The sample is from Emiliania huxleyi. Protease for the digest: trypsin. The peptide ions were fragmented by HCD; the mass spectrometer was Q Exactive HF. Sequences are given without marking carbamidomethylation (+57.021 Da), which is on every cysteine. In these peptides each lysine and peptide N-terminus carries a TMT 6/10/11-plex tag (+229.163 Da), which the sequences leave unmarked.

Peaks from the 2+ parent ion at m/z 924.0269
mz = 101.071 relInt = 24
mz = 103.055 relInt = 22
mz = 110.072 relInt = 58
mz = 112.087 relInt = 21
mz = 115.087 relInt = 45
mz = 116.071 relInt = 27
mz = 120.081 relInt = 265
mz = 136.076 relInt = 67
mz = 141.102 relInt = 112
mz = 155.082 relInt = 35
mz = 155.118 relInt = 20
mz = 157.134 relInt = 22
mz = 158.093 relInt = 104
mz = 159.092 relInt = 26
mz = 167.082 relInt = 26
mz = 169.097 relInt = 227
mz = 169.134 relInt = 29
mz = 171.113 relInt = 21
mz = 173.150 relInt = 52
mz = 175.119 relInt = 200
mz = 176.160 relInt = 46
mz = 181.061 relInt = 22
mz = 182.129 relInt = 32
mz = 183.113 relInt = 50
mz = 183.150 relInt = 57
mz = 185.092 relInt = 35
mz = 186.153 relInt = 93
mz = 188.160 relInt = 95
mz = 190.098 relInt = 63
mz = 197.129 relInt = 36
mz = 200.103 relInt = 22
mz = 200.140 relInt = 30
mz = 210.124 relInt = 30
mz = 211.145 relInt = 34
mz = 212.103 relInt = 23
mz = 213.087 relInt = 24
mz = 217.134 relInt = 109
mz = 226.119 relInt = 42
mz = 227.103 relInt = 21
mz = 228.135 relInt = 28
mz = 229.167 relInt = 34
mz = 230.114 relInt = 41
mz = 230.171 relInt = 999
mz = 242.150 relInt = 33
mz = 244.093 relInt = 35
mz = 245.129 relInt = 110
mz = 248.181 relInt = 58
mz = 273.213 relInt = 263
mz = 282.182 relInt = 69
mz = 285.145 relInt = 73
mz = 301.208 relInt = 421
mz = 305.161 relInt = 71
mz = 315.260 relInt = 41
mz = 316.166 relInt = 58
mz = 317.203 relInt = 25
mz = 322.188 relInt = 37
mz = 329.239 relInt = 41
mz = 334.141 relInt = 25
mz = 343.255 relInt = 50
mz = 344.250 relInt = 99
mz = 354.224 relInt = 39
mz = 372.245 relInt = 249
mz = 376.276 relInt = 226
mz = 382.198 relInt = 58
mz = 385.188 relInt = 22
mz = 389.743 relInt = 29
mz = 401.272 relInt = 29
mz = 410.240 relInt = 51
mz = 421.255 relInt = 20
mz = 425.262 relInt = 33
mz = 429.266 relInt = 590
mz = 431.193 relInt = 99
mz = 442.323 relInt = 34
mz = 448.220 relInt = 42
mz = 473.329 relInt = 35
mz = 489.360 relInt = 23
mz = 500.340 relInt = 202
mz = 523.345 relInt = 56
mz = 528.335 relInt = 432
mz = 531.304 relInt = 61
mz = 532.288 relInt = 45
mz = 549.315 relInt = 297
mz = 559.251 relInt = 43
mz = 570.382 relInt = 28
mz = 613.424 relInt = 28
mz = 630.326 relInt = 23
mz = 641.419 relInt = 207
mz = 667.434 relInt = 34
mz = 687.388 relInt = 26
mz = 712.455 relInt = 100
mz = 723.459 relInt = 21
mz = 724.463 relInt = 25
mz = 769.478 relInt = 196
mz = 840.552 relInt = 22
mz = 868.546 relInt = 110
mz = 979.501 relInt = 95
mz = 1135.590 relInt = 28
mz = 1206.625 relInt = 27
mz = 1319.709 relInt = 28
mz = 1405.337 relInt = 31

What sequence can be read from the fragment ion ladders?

The uncharged mass of the precursor at m/z 924.0269 (2+) is 1846.039 Da.

The y ions, taken from the C-terminus, build up from water plus a proton (19.018):
y1 175.119: +156.101 = R
y2 322.188: +147.069 = F
y3 421.255: +99.067 = V
y4 549.315: +128.060 = Q
y? 979.501: +430.186 = a stretch that the mass alone does not identify
y? 1135.590: +156.089 = a mass that would fit R, or G + V
y? 1206.625: +71.035 = A
y? 1319.709: +113.084 = L/I
Step from the final y ion to the whole peptide (MH+): 527.34 = a stretch that the mass alone does not identify

b series, read from the N-terminus, beginning at a proton (1.007):
b1 301.208: +300.201 = A with the terminal +229.16
b2 372.245: +71.037 = A
b3 429.266: +57.021 = G
b4 528.335: +99.069 = V
b5 641.419: +113.084 = L/I
b6 712.455: +71.036 = A
b7 769.478: +57.023 = G
b8 868.546: +99.068 = V

Result: AAGVLAGV{430.186}QVFR, incomplete where a mass is shown. Mass does not tell L from I, so L stands for either.

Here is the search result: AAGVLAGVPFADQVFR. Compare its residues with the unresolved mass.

430.186: PFAD, 430.185 by calculation
The peptide's calculated mass is 1846.030 Da.

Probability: 0.99
Fragment ions:
imm(Q)	101.071
imm(R-17)	112.087
imm(F)	120.081
y1-17	158.093
internal VP-28	169.134
y1	175.119
internal VP	197.129
internal QV-28	200.140
internal PF-28	217.134
internal QV	228.135
whole tag	230.171
internal LAG	242.150
internal DQ	244.093
internal PF	245.129
a1	273.213
b1	301.208
y2-17	305.161
internal PFA	316.166
y2	322.188
internal FAD	334.141
a2	344.250
b2	372.245
a3	401.272
y3	421.255
b3	429.266
internal PFAD	431.193
a4	500.340
b4	528.335
y4-18	531.304
y4-17	532.288
y4	549.315
internal PFADQ	559.251
a5	613.424
b5	641.419
b6	712.455
b7	769.478
a8	840.552
b8	868.546
y8	979.501
y10	1135.590
y11	1206.625
y12	1319.709